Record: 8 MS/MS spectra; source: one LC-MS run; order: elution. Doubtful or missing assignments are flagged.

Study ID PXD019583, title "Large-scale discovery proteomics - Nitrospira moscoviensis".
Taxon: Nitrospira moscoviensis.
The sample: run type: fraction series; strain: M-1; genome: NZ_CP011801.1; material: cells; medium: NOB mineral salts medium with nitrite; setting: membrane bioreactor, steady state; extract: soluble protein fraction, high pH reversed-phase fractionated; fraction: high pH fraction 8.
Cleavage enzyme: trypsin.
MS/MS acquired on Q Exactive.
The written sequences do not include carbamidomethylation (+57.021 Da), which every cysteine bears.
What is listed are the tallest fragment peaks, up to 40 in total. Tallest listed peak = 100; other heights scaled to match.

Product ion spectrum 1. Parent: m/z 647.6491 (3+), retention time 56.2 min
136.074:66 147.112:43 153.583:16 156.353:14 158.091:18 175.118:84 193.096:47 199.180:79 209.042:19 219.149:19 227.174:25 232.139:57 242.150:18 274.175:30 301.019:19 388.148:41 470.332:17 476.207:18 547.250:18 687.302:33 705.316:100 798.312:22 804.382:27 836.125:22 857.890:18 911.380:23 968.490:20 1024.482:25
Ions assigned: y1 +R = 175.118; y2 +G = 232.139; y4 +ED = 476.207; y5 +A = 547.250; y7 +GT = 705.316; y8 +V = 804.382; y15²⁺ = 857.890; b2 +LL = 227.174; b8 = 1024.482; y1-NH3 = 158.091; y7-H2O = 687.302; a2 = 199.180
Possible peptides:
* LLLEEHCELVGTAEDGR 0.99

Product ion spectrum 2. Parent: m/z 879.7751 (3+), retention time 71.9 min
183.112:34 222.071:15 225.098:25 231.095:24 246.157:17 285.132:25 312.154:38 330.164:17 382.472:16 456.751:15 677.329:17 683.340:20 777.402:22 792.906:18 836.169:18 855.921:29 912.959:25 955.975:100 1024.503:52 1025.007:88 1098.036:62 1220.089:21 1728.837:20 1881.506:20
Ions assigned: y6 = 777.402; y15²⁺ = 855.921; y17²⁺ +SL = 955.975; y18²⁺ +H = 1024.503; y19²⁺ +F = 1098.036; b3 +VTE = 330.164; b2-H2O = 183.112; b3-H2O = 312.154; int(HS) = 225.098; int(TE) = 231.095; int(FH) = 285.132; y18²⁺ isotope = 1025.007
Possible peptides:
* VTEIFHSLQGESTFAGRPCVFVR 0.90

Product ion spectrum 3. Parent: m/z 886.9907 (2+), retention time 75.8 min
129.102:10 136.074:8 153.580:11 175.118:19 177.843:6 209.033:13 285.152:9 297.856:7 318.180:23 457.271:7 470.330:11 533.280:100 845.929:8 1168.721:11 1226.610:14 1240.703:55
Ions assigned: y1 +R = 175.118; y4 +PNF = 533.280; b3 +GIF = 318.180; b12 = 1240.703; y11-NH3 = 1226.610
Possible peptides:
* GIFLVAAPSLRDPNFR 0.60
* anything else 0.40

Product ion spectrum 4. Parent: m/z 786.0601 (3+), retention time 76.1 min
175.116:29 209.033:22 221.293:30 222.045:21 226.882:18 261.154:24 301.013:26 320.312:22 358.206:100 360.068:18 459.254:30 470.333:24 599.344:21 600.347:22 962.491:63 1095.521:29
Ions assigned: y2 +NK = 261.154; y3 +P = 358.206; y4 +T = 459.254; y9 = 962.491; b10 = 1095.521
Possible peptides:
* IADQVNHM[+15.9949]AVLWGFAEVTPNK 0.90

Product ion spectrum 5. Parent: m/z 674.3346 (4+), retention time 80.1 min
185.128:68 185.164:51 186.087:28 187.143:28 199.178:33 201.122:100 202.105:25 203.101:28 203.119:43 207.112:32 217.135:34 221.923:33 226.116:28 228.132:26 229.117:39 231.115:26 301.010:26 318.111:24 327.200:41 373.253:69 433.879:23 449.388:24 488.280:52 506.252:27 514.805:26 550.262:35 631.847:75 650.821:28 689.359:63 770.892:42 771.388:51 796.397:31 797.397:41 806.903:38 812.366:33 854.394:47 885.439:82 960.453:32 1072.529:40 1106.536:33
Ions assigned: y3 +VVR = 373.253; y4 +D = 488.280; y10²⁺ = 631.847; y11²⁺ +D = 689.359; y12²⁺ +Y = 770.892; y15²⁺ +GTA = 885.439; y18²⁺ +FNL = 1072.529; b2 +NA = 186.087; b7 = 812.366; y13-H2O²⁺ = 797.397; y12²⁺ isotope = 771.388
Possible peptides:
* NADLHFNLGTAYDKLDRFDDVVR 0.90

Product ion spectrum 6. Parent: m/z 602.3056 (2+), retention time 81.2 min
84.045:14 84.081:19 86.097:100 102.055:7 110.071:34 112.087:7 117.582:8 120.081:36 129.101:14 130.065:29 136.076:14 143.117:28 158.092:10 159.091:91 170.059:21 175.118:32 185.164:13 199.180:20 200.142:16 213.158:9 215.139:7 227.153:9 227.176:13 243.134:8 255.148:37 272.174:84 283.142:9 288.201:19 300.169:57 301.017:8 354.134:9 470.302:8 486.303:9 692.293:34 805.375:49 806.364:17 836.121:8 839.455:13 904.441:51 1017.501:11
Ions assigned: y1 +R = 175.118; y6 = 692.293; y7 +L = 805.375; y8 +V = 904.441; b2 +WL = 300.169; y1-NH3 = 158.092; a2 = 272.174; int(LV-CO) = 185.164; int(LV) = 213.158; immonium L/I = 86.097; immonium R-NH3 = 112.087; immonium W = 159.091
Possible peptides:
* WLVLGCGWGR 0.90

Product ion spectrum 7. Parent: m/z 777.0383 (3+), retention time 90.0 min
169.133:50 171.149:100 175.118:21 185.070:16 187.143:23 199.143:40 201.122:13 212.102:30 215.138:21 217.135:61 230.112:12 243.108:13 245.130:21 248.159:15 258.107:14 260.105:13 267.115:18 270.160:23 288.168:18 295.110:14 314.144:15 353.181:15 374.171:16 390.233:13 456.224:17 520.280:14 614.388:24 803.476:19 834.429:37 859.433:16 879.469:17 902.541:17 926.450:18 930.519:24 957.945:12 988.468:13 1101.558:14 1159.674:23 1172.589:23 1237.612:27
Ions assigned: y2 +TK = 248.159; y4 +AA = 390.233; y8 = 834.429; y16²⁺ = 957.945; b2 +VV = 199.143; a2 = 171.149; int(PFE) = 374.171
Possible peptides:
* VVSEPPHWMVM[+15.9949]WPFEAAATK 0.55
* VVSEPPHWM[+15.9949]VMWPFEAAATK 0.35
The fragments leave the site open.

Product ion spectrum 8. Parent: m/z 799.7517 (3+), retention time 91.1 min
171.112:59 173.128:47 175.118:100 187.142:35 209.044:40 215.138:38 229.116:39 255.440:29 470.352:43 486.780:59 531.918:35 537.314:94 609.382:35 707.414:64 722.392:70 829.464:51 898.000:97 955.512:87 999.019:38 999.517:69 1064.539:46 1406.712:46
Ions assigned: y1 +R = 175.118; y8²⁺ = 486.780; y13²⁺ = 722.392; y15²⁺ +TL = 829.464; y16²⁺ +H = 898.000; y17²⁺ +D = 955.512; y18²⁺ +S = 999.019; y19²⁺ +M = 1064.539; b2 +GI = 171.112; int(TL-CO) = 187.142; int(TL) = 215.138; y18²⁺ isotope = 999.517
Possible peptides:
* GIVMSDHTLGSIVDQSIAELRR 0.90